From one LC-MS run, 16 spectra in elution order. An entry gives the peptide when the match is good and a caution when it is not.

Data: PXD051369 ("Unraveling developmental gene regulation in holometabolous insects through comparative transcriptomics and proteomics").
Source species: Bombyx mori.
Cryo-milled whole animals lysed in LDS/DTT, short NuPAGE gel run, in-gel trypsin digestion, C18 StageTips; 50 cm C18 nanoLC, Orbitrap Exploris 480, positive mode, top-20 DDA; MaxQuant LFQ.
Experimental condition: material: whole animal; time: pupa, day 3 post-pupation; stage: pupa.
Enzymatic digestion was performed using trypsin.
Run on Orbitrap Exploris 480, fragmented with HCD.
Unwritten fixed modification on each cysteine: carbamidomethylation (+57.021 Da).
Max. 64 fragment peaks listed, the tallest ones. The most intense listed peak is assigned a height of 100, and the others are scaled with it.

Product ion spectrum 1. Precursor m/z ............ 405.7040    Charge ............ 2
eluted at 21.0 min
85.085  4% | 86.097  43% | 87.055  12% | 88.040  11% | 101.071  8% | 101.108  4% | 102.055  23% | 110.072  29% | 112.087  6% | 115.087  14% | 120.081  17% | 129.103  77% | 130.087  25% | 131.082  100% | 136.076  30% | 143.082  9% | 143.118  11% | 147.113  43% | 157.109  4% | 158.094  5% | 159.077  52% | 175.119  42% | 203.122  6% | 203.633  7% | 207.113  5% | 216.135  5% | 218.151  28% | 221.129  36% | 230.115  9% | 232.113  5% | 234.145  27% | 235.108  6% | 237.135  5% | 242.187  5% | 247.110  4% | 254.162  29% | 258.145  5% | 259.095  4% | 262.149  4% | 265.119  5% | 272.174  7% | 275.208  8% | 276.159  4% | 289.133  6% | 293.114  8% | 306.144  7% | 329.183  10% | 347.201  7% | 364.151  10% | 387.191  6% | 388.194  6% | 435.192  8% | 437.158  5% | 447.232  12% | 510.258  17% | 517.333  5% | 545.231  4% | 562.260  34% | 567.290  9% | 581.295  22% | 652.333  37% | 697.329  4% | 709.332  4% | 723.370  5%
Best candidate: SAAAYEAK
ID confidence: 99%
Modified residues: none | Explained intensity: 50% | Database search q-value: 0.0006
Matched peaks: 131.082: a2, 129.103: y1-H2O, 159.077: b2, 147.113: y1, 652.333: y6, 136.076: Imm-Y, 218.151: y2, 130.087: y1-NH3, 102.055: Imm-E, 581.295: y5, 510.258: y4, 364.151: internal AYE, 329.183: y3-H2O, 230.115: b3, 435.192: internal AAYE, 306.144: internal AAY, 723.370: y7, 101.108: Imm-K

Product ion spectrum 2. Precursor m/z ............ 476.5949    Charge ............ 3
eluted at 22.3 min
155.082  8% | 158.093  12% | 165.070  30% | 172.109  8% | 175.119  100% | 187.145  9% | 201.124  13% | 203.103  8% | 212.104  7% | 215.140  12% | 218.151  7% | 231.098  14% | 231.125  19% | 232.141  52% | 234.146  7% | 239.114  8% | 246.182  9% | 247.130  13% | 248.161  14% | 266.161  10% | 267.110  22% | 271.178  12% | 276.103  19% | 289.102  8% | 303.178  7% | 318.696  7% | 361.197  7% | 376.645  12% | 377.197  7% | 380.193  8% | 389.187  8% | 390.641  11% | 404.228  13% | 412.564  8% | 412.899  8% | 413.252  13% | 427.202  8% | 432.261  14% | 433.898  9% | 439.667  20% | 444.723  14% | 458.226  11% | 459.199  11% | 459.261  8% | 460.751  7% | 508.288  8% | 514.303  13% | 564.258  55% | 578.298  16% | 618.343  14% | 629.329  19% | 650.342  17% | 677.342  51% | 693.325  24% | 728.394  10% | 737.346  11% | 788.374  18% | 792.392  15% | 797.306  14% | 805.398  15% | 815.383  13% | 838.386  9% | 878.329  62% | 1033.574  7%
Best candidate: KHEIKVDGQM[Oxidation]VK
ID confidence: 90%
Modified residues: oxidation on M10 | Explained intensity: 19% | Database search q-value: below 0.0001
Matched peaks: 693.325: y6, 629.329: y6-CH4SO, 650.342: y11^2+, 578.298: y5, 792.392: y7, 618.343: y11-CH4SO^2+, 514.303: y5-CH4SO, 266.161: b2, 728.394: y7-CH4SO, 246.182: y2, 433.898: y11^3+, 508.288: b4, 377.197: b3-H2O, 318.696: b5^2+, 460.751: y8^2+, 1033.574: y9
Probably mixed in: M[Oxidation]QICTQR (2+, m/z 476.72): 175.119: y1, 276.103: b2, 303.178: y2, 389.187: b3, 404.228: y3, 564.258: y4, 677.342: y5, 805.398: y6

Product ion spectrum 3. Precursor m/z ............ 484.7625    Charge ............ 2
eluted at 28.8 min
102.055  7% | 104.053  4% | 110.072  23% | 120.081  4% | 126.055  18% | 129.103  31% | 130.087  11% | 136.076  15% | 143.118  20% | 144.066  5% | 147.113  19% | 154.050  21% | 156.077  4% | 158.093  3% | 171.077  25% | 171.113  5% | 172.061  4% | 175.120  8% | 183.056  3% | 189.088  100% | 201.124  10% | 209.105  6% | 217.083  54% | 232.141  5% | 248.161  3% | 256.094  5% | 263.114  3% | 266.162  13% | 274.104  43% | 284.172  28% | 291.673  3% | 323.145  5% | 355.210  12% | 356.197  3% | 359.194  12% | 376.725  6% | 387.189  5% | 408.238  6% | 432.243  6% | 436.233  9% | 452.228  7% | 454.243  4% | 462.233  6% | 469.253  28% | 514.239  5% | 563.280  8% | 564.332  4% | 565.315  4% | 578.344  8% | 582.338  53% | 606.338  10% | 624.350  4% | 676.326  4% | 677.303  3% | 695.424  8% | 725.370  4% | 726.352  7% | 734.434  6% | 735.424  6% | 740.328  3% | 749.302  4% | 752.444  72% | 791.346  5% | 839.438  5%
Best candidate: SEGIINAHK
ID confidence: 99%
Modified residues: none | Explained intensity: 72% | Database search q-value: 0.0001
Matched peaks: 189.088: a2, 752.444: y7, 217.083: b2, 582.338: y5, 274.104: b3, 129.103: y1-H2O, 284.172: y2, 469.253: y4, 110.072: Imm-H, 143.118: internal GI-CO, 147.113: y1, 266.162: y2-H2O, 355.210: y3, 359.194: a4, 130.087: y1-NH3, 436.233: internal INAH, 695.424: y6, 102.055: Imm-E, 452.228: y4-NH3, 209.105: internal AH, 376.725: y7^2+, 432.243: y8-H2O^2+, 735.424: y7-NH3, 323.145: internal NAH, 171.113: internal GI, 387.189: b4, 256.094: b3-H2O, 565.315: y5-NH3, 291.673: y5^2+

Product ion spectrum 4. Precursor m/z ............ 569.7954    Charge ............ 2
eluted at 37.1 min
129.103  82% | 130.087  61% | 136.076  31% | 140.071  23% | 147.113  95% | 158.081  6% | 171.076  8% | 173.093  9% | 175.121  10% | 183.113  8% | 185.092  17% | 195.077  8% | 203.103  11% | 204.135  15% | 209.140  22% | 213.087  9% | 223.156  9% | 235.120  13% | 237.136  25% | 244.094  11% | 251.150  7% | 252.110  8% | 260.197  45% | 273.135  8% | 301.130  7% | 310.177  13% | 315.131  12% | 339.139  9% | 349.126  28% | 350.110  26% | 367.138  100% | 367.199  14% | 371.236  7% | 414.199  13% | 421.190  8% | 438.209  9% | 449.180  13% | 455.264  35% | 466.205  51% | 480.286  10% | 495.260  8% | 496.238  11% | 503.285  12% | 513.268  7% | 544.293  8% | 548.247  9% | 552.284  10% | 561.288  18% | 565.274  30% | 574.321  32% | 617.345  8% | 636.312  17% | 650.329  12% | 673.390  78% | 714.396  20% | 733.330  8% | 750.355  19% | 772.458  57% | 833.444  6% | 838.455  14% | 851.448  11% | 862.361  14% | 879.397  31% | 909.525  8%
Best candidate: DNHVVANELK
ID confidence: 99%
Modified residues: none | Explained intensity: 72% | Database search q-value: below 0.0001
Matched peaks: 367.138: b3, 147.113: y1, 129.103: y1-H2O, 673.390: y6, 130.087: y1-NH3, 772.458: y7, 466.205: b4, 260.197: y2, 455.264: y8^2+, 574.321: y5, 879.397: b8, 565.274: b5, 349.126: b3-H2O, 350.110: b3-NH3, 237.136: internal HV, 209.140: internal HV-CO, 750.355: b7, 561.288: prec-NH3^2+, 636.312: b6, 449.180: b4-NH3, 414.199: internal VANE, 315.131: internal ANE, 503.285: y4, 244.094: internal NE, 438.209: a4, 548.247: b5-NH3, 339.139: a3, 252.110: internal NH, 733.330: b7-NH3, 909.525: y8

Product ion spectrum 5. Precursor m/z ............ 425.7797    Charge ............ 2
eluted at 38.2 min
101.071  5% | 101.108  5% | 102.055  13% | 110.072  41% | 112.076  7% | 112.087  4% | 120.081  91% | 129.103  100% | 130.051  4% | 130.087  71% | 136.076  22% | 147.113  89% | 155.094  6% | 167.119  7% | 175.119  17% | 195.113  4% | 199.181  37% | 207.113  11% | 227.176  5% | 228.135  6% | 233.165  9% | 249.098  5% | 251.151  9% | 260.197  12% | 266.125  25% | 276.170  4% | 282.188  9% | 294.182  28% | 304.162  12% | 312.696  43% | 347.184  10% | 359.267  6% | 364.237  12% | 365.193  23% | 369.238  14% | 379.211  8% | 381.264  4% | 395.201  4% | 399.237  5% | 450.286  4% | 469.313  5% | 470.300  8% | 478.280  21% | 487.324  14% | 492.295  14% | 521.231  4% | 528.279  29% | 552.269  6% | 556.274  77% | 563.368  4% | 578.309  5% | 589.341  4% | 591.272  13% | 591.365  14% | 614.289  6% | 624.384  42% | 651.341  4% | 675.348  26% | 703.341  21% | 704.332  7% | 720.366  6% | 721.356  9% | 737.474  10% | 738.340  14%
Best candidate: LLHQVLK
ID confidence: 98%
Modified residues: none | Explained intensity: 52% | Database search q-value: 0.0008
Matched peaks: 129.103: y1-H2O, 147.113: y1, 130.087: y1-NH3, 312.696: y5^2+, 624.384: y5, 110.072: Imm-H, 199.181: a2, 365.193: internal HQV, 478.280: internal LHQV, 492.295: b4, 369.238: y6^2+, 487.324: y4, 591.365: b5, 260.197: y2, 364.237: b3, 737.474: y6, 379.211: internal LHQ, 470.300: y4-NH3, 359.267: y3, 469.313: y4-H2O, 101.108: Imm-K, 227.176: b2, 101.071: Imm-Q, 563.368: a5

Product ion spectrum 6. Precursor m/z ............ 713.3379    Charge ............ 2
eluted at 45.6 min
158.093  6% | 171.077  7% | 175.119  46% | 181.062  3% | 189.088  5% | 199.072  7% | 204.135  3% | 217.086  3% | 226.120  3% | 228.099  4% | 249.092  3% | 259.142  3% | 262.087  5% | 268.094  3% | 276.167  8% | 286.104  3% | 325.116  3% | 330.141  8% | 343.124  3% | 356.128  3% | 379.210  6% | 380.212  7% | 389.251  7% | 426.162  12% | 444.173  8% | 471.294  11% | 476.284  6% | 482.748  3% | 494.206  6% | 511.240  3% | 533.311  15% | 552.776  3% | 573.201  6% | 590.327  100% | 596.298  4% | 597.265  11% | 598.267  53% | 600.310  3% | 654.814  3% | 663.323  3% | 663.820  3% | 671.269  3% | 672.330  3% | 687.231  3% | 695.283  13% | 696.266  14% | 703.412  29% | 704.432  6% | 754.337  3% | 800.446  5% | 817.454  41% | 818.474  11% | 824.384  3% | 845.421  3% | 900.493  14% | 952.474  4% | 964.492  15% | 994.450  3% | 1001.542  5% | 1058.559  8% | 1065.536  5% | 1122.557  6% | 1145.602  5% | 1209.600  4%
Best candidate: ESSGTM[Oxidation]NLGGSLTR
ID confidence: 99%
Modified residues: oxidation on M6 | Explained intensity: 60% | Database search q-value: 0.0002
Matched peaks: 590.327: y6, 175.119: y1, 817.454: y8, 703.412: y7, 533.311: y5, 964.492: y9, 900.493: y9-CH4SO, 1058.559: y11-CH4SO, 444.173: b5-H2O, 276.167: y2, 199.072: b2-H2O, 389.251: y3, 158.093: y1-NH3, 1122.557: y11, 476.284: y4, 189.088: a2, 1001.542: y10-CH4SO, 262.087: internal M[Oxidation]N, 1065.536: y10, 1209.600: y12, 596.298: y12-H2O^2+, 286.104: b3-H2O, 552.776: y11-H2O^2+, 343.124: b4-H2O, 249.092: internal TM[Oxidation], 259.142: y2-NH3, 482.748: y9^2+

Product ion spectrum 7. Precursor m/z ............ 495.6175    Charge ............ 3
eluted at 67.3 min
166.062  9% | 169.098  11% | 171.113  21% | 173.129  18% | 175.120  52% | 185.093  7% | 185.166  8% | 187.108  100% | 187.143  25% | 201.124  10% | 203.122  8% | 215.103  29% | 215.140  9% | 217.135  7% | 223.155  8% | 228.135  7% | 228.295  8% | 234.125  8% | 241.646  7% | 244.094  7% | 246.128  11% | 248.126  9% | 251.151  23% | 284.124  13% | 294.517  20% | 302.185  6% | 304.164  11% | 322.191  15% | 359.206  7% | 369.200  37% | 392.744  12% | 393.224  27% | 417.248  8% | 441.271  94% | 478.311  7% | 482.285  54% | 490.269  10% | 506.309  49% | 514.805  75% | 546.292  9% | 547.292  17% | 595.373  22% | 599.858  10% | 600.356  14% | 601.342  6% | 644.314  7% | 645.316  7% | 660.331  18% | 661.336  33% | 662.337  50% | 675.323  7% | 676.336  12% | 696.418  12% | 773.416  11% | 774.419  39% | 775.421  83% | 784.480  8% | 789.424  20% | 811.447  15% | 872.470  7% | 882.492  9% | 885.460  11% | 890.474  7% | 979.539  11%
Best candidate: LHAALPADTLLGHR
ID confidence: 99%
Modified residues: none | Explained intensity: 31% | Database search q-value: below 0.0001
Matched peaks: 482.285: y4, 175.120: y1, 506.309: b5, 369.200: y3, 393.224: b4, 251.151: b2, 595.373: y5, 789.424: b8, 322.191: b3, 811.447: y7, 284.124: internal PAD, 696.418: y6, 979.539: y9, 490.269: y9^2+, 882.492: y8, 223.155: a2, 872.470: b9-H2O, 890.474: b9, 241.646: y4^2+, 302.185: b6^2+

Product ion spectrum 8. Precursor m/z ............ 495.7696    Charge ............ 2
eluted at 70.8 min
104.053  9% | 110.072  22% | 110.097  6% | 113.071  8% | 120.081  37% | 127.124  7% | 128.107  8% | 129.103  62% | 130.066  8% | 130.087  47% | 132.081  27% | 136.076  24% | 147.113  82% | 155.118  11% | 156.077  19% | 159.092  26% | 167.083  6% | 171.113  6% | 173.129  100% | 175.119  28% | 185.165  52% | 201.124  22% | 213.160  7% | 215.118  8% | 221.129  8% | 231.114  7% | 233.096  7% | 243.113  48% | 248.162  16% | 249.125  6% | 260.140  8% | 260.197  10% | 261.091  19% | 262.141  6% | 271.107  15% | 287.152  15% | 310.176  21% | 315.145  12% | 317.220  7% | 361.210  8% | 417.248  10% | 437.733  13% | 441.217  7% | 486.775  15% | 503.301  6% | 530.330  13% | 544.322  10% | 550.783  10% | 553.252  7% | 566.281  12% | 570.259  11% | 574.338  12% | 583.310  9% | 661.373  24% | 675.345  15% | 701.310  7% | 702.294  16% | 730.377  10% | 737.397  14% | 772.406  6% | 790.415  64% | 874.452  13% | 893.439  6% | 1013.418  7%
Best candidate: TVEMLLER
ID confidence: 99%
Modified residues: none | Explained intensity: 24% | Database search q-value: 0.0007
Matched peaks: 173.129: a2, 790.415: y6, 175.119: y1, 661.373: y5, 201.124: b2, 530.330: y4, 417.248: y3, 104.053: Imm-M, 772.406: y6-H2O

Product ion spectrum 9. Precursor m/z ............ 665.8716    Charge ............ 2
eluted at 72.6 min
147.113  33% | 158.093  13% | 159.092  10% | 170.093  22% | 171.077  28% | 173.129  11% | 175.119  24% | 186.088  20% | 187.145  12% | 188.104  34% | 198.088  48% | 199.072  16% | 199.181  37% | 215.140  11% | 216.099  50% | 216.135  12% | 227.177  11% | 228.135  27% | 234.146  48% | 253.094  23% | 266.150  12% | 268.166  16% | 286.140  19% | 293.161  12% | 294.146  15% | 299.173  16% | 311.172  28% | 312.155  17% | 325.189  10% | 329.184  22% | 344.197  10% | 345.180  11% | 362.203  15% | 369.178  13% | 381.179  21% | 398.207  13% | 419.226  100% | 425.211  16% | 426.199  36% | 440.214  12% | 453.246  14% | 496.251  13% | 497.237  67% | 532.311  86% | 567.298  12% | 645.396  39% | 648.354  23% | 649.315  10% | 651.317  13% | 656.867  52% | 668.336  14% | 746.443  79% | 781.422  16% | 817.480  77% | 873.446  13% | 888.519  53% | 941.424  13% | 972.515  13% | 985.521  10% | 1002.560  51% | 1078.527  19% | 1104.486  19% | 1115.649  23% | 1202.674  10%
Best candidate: QSLNAATILGQSK
ID confidence: 99%
Modified residues: none | Explained intensity: 74% | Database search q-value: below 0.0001
Matched peaks: 419.226: y4, 532.311: y5, 746.443: y7, 817.480: y8, 497.237: b5-NH3, 888.519: y9, 656.867: prec-H2O^2+, 1002.560: y10, 216.099: b2, 198.088: b2-H2O, 234.146: y2, 645.396: y6, 199.181: internal IL-CO, 426.199: b4-NH3, 188.104: a2, 147.113: y1, 311.172: b3-H2O, 228.135: internal LN, 1115.649: y11, 329.184: b3, 186.088: internal NA, 312.155: b3-NH3, 299.173: internal LNA, 199.072: b2-NH3, 781.422: b8-H2O, 362.203: y3, 668.336: b7-H2O, 158.093: internal NA-CO, 496.251: b5-H2O, 216.135: y2-H2O, 187.145: internal TI-CO, 345.180: y3-NH3, 215.140: internal TI, 227.177: internal IL, 1202.674: y12, 344.197: y3-H2O

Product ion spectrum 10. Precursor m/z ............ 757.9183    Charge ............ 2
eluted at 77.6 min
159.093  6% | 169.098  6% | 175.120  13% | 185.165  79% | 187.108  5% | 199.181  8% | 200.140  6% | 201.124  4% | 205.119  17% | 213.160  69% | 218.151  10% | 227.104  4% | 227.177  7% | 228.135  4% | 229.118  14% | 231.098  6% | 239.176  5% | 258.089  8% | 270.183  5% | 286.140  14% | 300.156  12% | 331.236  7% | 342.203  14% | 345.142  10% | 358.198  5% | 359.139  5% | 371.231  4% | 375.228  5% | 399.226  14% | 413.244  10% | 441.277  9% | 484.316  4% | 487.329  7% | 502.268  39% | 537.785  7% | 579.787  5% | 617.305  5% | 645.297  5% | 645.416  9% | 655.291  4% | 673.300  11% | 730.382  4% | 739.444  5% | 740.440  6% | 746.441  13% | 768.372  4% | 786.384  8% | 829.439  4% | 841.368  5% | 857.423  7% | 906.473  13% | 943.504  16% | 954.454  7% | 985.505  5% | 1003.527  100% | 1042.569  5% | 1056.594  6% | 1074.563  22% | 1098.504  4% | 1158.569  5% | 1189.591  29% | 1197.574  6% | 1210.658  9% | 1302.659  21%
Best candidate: VLLDAPCTGTGVIAK
ID confidence: 99%
Modified residues: only the fixed ones | Explained intensity: 65% | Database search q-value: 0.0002
Matched peaks: 1003.527: y10, 185.165: a2, 213.160: b2, 502.268: y10^2+, 1189.591: y12, 1074.563: y11, 342.203: internal LLD, 229.118: internal LD, 906.473: y9, 746.441: y8, 300.156: internal LDA, 218.151: y2, 413.244: internal LLDA, 441.277: b4, 258.089: internal PC, 199.181: internal LL-CO, 537.785: y11^2+, 331.236: y3, 487.329: y5, 227.177: internal LL, 169.098: internal AP, 200.140: y2-H2O, 359.139: internal PCT, 270.183: internal GVI, 371.231: internal TGVI, 201.124: y2-NH3

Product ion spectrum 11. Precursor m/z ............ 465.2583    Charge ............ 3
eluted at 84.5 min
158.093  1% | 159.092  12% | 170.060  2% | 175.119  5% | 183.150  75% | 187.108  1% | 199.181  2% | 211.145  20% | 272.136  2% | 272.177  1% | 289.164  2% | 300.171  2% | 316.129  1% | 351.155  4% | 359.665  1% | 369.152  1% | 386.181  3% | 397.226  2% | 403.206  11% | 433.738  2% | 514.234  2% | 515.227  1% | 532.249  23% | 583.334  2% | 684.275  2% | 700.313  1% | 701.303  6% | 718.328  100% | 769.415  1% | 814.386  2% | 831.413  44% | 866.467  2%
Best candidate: LLDVSPWSAHLR
ID confidence: 90%
Modified residues: none | Explained intensity: 8% | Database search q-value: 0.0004
Matched peaks: 159.092: Imm-W, 175.119: y1, 199.181: a2, 583.334: y5, 433.738: y7^2+, 866.467: y7, 158.093: y1-NH3, 769.415: y6

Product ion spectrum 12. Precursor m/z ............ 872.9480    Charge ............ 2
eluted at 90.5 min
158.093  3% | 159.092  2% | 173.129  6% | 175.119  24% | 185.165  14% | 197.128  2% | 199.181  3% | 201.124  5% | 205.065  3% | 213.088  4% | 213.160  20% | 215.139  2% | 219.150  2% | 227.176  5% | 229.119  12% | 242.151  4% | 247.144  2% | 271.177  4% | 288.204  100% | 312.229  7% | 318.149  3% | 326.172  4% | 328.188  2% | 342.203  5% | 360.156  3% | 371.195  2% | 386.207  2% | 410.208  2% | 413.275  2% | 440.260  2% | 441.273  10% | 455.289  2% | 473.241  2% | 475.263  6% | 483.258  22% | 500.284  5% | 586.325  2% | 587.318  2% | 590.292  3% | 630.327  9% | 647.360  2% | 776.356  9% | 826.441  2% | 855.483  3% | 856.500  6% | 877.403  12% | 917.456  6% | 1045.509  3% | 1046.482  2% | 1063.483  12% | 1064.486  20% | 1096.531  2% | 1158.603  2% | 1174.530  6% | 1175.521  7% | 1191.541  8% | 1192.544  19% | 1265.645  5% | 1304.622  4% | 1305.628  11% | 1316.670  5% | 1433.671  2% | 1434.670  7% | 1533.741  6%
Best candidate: LVVEIQWTGEDQTAR
ID confidence: 99%
Modified residues: none | Explained intensity: 31% | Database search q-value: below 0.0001
Matched peaks: 175.119: y1, 213.160: b2, 185.165: a2, 877.403: y8, 1063.483: y9, 441.273: b4, 776.356: y7, 1191.541: y10, 312.229: b3, 475.263: y4, 342.203: internal VEI, 1304.622: y11, 590.292: y5, 158.093: y1-NH3, 328.188: internal VVE, 413.275: a4, 159.092: Imm-W, 1433.671: y12, 371.195: internal EIQ

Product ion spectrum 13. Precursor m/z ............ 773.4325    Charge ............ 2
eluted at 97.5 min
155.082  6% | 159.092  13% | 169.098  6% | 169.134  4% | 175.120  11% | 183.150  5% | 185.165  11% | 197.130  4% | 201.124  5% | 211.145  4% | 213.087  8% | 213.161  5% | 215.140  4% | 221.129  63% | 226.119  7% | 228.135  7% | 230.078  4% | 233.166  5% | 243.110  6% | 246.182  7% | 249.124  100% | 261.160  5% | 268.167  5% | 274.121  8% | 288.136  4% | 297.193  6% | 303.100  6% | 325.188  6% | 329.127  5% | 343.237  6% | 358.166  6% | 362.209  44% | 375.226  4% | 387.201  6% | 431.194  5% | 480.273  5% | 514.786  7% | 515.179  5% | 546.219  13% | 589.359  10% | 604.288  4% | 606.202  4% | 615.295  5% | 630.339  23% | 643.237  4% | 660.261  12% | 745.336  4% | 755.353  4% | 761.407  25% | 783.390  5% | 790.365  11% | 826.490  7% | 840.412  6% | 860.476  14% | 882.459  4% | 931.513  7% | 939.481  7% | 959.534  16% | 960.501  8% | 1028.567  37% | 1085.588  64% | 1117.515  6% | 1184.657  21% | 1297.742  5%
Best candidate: TFLVGPAVGDTIEVK
ID confidence: 99%
Modified residues: none | Explained intensity: 64% | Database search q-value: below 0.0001
Matched peaks: 249.124: b2, 1085.588: y11, 221.129: a2, 362.209: b3, 1028.567: y10, 761.407: y7, 1184.657: y12, 860.476: y8, 185.165: internal LV-CO, 589.359: y5, 514.786: y10^2+, 226.119: internal GPA, 246.182: y2, 228.135: internal AVG, 931.513: y9, 325.188: internal VGPA, 169.098: internal PA, 155.082: internal GP, 213.161: internal LV, 261.160: internal FL, 1297.742: y13, 233.166: internal FL-CO, 268.167: internal PAV, 215.140: internal TI, 375.226: y3, 197.130: internal TI-H2O

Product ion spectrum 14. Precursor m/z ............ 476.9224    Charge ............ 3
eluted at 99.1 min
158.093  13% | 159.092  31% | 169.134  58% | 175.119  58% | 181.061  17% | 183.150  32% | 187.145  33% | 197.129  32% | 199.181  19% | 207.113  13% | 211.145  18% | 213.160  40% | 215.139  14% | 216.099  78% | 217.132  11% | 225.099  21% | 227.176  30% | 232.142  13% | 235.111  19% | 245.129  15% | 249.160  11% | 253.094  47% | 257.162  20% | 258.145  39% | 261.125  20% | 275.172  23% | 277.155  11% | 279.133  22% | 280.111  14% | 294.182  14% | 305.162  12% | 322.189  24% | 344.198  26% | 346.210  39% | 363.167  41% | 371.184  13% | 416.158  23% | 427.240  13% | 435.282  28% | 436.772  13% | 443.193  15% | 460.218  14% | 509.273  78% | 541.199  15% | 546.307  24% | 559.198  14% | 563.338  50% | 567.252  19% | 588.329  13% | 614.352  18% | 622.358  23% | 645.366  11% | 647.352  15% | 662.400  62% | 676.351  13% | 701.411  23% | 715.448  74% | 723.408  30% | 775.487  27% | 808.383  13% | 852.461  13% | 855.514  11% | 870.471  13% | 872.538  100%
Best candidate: SQFPVFTIYAQK
ID confidence: 99%
Modified residues: none | Explained intensity: 26% | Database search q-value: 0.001
Matched peaks: 216.099: b2, 509.273: y4, 363.167: b3, 258.145: y2-NH3, 346.210: y3, 723.408: y6, 344.198: internal FPV, 622.358: y5, 275.172: y2, 257.162: y2-H2O, 443.193: b4-NH3, 460.218: b4, 852.461: y7-H2O, 870.471: y7

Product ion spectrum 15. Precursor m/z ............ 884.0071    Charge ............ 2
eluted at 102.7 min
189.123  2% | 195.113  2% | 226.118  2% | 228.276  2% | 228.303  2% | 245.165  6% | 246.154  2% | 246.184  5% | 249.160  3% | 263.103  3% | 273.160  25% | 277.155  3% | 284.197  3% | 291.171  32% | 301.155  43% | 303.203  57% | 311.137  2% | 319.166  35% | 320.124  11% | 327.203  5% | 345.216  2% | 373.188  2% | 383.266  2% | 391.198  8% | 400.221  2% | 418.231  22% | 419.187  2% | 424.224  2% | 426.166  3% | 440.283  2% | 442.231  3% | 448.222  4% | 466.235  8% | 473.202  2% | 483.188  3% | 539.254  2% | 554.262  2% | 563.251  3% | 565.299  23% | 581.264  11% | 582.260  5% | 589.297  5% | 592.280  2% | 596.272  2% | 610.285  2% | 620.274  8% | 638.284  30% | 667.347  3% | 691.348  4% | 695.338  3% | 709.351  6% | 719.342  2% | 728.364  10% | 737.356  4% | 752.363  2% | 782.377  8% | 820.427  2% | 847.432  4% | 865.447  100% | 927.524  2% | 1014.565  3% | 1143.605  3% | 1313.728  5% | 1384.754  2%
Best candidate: VLVAAGLESPTALALDAR
ID confidence: 90%
Modified residues: none | Explained intensity: 3% | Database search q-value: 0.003
Matched peaks: 1313.728: y13, 1143.605: y11, 1014.565: y10, 927.524: y9, 1384.754: y14, 383.266: b4, 246.154: y2

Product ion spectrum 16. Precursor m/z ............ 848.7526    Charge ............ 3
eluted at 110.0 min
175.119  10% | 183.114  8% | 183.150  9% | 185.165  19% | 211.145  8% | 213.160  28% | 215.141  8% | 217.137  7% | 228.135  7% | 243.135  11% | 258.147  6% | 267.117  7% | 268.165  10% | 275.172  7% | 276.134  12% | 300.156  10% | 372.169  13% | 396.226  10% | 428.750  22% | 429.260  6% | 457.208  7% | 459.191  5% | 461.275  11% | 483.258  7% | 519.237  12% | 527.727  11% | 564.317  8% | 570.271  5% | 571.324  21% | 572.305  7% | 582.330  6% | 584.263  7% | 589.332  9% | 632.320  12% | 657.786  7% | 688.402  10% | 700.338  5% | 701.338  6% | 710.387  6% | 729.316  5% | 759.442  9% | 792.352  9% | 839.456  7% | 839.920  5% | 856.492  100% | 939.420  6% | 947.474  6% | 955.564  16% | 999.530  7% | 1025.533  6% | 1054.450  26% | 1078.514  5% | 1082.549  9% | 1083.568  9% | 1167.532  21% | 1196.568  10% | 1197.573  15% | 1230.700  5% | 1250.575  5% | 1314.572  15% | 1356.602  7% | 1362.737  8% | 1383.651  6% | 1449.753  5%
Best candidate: FSHFICFDLM[Oxidation]FQVPAVQSVQK
ID confidence: 70%
Competing matches: FSHFICFDIM[Oxidation]FQVPAVQSVQK (30%)
Matched peaks under the best match: 856.492: y8, 1054.450: b8, 428.750: y8^2+, 571.324: y5-H2O, 1167.532: b9, 955.564: y9, 1314.572: b10, 372.169: b3, 276.134: internal FQ, 519.237: b4, 632.320: b5, 461.275: y4, 527.727: b8^2+, 396.226: internal QVPA, 688.402: y6, 268.165: internal VPA, 589.332: y5, 792.352: b6, 759.442: y7, 483.258: internal PAVQS, 584.263: b9^2+, 275.172: y2, 228.135: internal QV, 839.456: y8-NH3, 572.305: y5-NH3, 657.786: b10^2+, 582.330: internal PAVQSV, 258.147: y2-NH3, 939.420: b7, 1230.700: y11, 1250.575: b10-CH4SO